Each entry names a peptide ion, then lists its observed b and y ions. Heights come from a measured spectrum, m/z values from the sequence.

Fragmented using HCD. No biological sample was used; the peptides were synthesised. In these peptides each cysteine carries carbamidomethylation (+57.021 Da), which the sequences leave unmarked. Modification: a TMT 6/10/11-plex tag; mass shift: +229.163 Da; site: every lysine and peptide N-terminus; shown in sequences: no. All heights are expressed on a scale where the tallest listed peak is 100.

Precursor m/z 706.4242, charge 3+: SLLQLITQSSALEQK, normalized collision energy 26
373.734 (3.70%) = y4(2+)
376.276 (62.94%) = y1
504.334 (81.49%) = y2
633.377 (100.00%) = y3
671.429 (29.64%) = b4
746.461 (59.28%) = y4
784.513 (51.86%) = b5
817.498 (29.64%) = y5
897.597 (74.07%) = b6
904.530 (29.64%) = y6
991.562 (22.22%) = y7
1126.703 (7.41%) = b8
1213.735 (7.41%) = b9
1220.668 (11.11%) = y9

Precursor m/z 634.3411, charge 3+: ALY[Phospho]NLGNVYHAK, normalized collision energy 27
292.690 (100.00%) = y3(2+)
301.207 (8.00%) = b1
374.221 (77.00%) = y4(2+)
376.276 (47.00%) = y1
414.291 (5.00%) = b2
423.755 (29.00%) = y5(2+)
447.313 (93.99%) = y2
480.777 (22.00%) = y6(2+)
509.288 (27.00%) = y7(2+)
565.830 (7.00%) = y8(2+)
584.372 (99.02%) = y3
657.321 (3.00%) = b3
727.855 (50.98%) = b10(2+)
744.366 (2.00%) = y10(2+)
747.435 (48.00%) = y4
763.374 (22.00%) = b11(2+)
771.364 (17.00%) = b4
800.908 (8.00%) = y11(2+)
846.503 (4.00%) = y5
884.448 (12.00%) = b5
941.469 (10.00%) = b6
1055.512 (21.00%) = b7
1154.581 (20.00%) = b8
1317.644 (15.00%) = b9

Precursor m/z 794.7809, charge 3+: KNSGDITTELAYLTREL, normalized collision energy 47
132.102 (2.00%) = y1
294.218 (3.00%) = b1(2+)
351.239 (3.00%) = b2(2+)
394.755 (3.00%) = b3(2+)
417.246 (5.00%) = y3
423.266 (3.00%) = b4(2+)
480.779 (100.00%) = b5(2+)
518.293 (7.00%) = y4
537.321 (7.00%) = b6(2+)
587.428 (5.00%) = b1
587.845 (11.00%) = b7(2+)
631.377 (4.00%) = y5
638.369 (4.00%) = b8(2+)
701.471 (2.00%) = b2
702.890 (11.00%) = b9(2+)
759.432 (3.00%) = b10(2+)
794.441 (4.00%) = y6
865.478 (8.00%) = y7
960.551 (10.00%) = b5
978.562 (4.00%) = y8
1073.635 (1.00%) = b6
1107.604 (1.00%) = y9
1208.652 (2.00%) = y10
1309.700 (2.00%) = y11
1422.784 (1.00%) = y12

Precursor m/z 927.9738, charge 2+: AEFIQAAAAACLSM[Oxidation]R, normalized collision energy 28
175.119 (29.00%) = y1
301.207 (56.01%) = b1
322.154 (3.00%) = y2
409.186 (7.00%) = y3
430.250 (100.00%) = b2
522.270 (4.00%) = y4
577.318 (79.00%) = b3
682.301 (7.00%) = y5
690.402 (64.99%) = b4
753.338 (9.00%) = y6
818.461 (45.00%) = b5
824.375 (9.00%) = y7
889.498 (32.01%) = b6
960.535 (21.00%) = b7
966.450 (12.00%) = y9
1031.572 (16.00%) = b8
1037.487 (11.00%) = y10
1102.609 (18.01%) = b9
1165.545 (11.00%) = y11
1173.646 (8.00%) = b10
1278.629 (3.00%) = y12
1333.677 (2.00%) = b11
1425.698 (3.00%) = y13
1446.761 (1.00%) = b12

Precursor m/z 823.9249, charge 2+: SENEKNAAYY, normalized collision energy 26
317.202 (3.00%) = b1
345.145 (2.00%) = y2
446.245 (6.00%) = b2
523.798 (6.00%) = b5(2+)
560.288 (3.00%) = b3
580.819 (12.00%) = b6(2+)
616.338 (34.01%) = b7(2+)
651.856 (83.01%) = b8(2+)
689.330 (6.00%) = b4
733.388 (100.00%) = b9(2+)
958.520 (7.00%) = y6
1046.588 (2.00%) = b5
1087.562 (2.00%) = y7
1160.631 (1.00%) = b6
1201.605 (5.00%) = y8
1302.705 (2.00%) = b8
1330.648 (2.00%) = y9

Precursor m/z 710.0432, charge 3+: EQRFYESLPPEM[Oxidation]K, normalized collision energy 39
322.190 (19.04%) = b3(2+)
359.213 (19.04%) = b1
375.207 (28.56%) = y4(2+)
376.276 (45.24%) = y1
395.724 (3.57%) = b4(2+)
423.733 (39.28%) = y5(2+)
477.256 (11.90%) = b5(2+)
487.271 (9.52%) = b2
523.311 (11.90%) = y2
541.777 (52.39%) = b6(2+)
585.293 (100.00%) = b7(2+)
641.835 (45.24%) = b8(2+)
643.372 (5.95%) = b3
652.354 (7.14%) = y3
690.361 (30.96%) = b9(2+)
738.888 (2.38%) = b10(2+)
749.406 (15.48%) = y4
803.409 (9.52%) = b11(2+)
846.459 (10.71%) = y5
953.504 (9.52%) = b5
1082.547 (15.48%) = b6
1169.579 (20.24%) = b7
1282.663 (19.04%) = b8

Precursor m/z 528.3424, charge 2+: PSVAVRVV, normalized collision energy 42
118.086 (6.00%) = y1
217.155 (10.00%) = y2
373.256 (9.00%) = y3
414.255 (21.00%) = b2
420.269 (54.00%) = b6(2+)
469.803 (5.00%) = b7(2+)
472.324 (7.00%) = y4
513.323 (52.98%) = b3
543.361 (13.00%) = y5
584.361 (100.00%) = b4
642.430 (8.00%) = y6
683.429 (32.01%) = b5
729.462 (14.00%) = y7
839.530 (1.00%) = b6